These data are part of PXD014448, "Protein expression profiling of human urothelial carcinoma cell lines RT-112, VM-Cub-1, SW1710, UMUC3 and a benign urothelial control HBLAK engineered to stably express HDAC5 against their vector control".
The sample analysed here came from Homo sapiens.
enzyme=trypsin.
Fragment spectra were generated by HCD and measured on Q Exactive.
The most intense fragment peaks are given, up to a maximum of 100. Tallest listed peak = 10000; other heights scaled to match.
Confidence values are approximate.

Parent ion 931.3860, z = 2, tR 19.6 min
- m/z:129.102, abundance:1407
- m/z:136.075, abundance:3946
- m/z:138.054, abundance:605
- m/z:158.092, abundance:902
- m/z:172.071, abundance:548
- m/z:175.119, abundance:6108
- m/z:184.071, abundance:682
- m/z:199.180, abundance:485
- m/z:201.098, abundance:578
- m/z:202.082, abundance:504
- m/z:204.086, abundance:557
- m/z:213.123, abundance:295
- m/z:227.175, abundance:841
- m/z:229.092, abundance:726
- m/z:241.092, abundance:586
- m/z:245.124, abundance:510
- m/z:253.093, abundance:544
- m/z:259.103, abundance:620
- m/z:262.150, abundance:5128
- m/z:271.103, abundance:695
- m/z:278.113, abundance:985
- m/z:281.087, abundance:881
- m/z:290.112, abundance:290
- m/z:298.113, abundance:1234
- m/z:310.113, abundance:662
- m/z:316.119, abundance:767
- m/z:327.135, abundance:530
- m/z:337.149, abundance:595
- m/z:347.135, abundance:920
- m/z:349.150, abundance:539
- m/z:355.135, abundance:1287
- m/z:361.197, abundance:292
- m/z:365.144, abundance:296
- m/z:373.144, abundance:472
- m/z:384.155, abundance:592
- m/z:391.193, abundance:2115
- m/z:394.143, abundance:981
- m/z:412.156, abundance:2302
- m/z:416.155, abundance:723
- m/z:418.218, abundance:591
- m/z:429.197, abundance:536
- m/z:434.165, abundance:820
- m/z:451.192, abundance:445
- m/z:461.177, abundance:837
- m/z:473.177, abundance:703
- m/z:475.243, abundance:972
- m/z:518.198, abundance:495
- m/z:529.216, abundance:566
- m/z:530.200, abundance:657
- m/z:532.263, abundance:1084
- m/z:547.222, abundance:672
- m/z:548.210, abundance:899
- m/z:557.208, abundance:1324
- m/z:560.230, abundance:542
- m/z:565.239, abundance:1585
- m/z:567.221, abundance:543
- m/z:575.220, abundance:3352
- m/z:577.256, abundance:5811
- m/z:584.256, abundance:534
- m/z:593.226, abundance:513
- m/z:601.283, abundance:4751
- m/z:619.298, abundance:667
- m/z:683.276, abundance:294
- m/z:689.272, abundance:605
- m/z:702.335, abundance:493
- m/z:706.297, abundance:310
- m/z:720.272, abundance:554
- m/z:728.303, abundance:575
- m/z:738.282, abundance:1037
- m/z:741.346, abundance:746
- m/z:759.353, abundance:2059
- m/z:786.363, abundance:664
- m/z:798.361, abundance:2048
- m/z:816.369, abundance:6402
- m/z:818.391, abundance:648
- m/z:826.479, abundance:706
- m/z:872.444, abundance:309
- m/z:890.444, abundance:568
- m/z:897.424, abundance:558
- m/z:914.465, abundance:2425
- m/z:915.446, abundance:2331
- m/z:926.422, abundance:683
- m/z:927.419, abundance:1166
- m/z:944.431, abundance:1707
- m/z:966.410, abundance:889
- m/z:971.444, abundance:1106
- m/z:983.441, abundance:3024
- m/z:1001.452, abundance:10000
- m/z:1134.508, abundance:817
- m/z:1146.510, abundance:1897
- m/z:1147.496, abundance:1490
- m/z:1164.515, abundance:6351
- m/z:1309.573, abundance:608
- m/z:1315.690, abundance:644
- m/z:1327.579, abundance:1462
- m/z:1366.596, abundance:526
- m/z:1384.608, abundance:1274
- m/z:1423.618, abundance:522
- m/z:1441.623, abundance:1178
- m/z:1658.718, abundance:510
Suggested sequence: no confident match
Neutral mass: 1860.757 Da